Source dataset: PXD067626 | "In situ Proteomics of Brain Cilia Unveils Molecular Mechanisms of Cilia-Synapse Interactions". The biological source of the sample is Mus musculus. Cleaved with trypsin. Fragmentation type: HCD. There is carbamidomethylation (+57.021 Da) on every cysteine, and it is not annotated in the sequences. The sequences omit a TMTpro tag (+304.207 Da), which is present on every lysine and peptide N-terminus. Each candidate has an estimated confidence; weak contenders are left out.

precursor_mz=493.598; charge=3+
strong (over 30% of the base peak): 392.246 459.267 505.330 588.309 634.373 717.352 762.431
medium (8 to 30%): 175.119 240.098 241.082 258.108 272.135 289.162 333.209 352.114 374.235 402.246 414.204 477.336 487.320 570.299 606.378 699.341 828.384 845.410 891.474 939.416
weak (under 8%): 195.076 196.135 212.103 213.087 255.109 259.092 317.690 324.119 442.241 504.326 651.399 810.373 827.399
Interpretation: SIEQEEGLNR - confident
Theoretical neutral mass: 1477.7697 Da | Share of listed intensity explained: 89% | Cleavages seen: 9 of 9 | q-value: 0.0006 | Specificity: one end was not made by the enzyme
Assigned peaks:
ion	m/z
y1	175.119
int. EQ-H2O	240.098
int. EE-H2O	241.082
int. EQ	258.108
int. EE	259.092
y2-NH3	272.135
y2	289.162
b1	392.246
y3	402.246
y7-H2O^2+	414.204
y4-NH3	442.241
y4	459.267
a2	477.336
b2-H2O	487.320
b2	505.330
y5-H2O	570.299
y5	588.309
a3	606.378
b3	634.373
y6-H2O	699.341
y6	717.352
b4	762.431
y7-H2O	827.399
y7-NH3	828.384
y7	845.410
b5	891.474